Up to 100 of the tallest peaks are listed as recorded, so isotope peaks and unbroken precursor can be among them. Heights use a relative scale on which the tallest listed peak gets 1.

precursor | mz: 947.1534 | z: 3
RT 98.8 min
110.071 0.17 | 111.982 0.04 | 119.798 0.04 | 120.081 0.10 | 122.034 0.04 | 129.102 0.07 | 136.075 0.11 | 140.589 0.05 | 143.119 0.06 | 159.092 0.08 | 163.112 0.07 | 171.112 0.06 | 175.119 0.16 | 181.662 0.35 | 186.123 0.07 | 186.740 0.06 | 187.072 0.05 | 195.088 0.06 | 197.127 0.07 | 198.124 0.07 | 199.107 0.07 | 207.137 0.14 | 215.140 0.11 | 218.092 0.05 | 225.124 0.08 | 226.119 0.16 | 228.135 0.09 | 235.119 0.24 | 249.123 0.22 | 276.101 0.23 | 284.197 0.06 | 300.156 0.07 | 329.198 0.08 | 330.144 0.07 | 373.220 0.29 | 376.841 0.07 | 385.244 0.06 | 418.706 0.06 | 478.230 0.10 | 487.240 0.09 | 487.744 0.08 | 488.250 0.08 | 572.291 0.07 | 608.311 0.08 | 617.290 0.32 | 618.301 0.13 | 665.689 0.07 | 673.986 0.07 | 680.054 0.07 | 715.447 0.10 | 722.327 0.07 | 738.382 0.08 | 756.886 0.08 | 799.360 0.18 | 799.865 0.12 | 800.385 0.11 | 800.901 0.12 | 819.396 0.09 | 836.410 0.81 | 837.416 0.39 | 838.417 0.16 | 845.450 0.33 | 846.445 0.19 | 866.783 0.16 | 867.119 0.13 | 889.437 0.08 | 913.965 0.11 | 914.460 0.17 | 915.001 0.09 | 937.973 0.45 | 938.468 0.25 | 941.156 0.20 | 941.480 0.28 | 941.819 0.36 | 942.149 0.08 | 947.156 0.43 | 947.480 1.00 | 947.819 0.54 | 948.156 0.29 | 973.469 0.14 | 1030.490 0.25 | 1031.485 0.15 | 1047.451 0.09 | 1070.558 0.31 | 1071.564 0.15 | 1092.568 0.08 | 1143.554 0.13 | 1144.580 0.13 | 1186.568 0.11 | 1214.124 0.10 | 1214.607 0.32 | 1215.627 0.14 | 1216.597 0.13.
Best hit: ELGIDEDKLNISGGAIALGHPFGMTGAR
Assignment confidence: fairly confident
Modifications: none; Elemental formula: C123H199N35O40S; Error: +1.7 ppm; Matched intensity: 33%; From protein: Probable beta-ketoacyl CoA thiolase FadA3 (fadA3, O53422); Residues: 341-368; Stretches of unproven order: E1-G3, D5-L9, N10-A15, P21-A27
Peak annotations:
y1	175.12
y8	836.41
y8 2+	418.71
y9	973.47
y9 2+	487.24
y10	1030.49
y11	1143.55
y11 2+	572.29
y12	1214.61
y19 2+	913.97
y24 2+	1214.12
b3	300.16
b15 2+	756.89
y7-NH3	722.33
y8-NH3	819.40
y9-H2O 2+	478.23
b2-H2O	225.12
b23-NH3 2+	1144.58
a2	215.14
p-H2O 3+	941.16
p 3+	947.16
LGI internal	284.20
imm H	110.07
imm F	120.08
y9 2+ 13C	487.74
y9 2+ 13C2	488.25
y8 13C	837.42
y8 13C2	838.42
y19 2+ 13C	914.46
y10 13C	1031.49

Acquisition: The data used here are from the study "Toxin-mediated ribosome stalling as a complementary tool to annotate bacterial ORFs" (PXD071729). Taxon: Mycobacterium tuberculosis H37Rv. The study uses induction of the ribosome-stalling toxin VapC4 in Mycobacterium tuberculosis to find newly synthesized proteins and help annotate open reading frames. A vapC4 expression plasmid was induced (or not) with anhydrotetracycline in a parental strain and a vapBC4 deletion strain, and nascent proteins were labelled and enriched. The proteins had been digested by trypsin. Measured on Orbitrap Eclipse.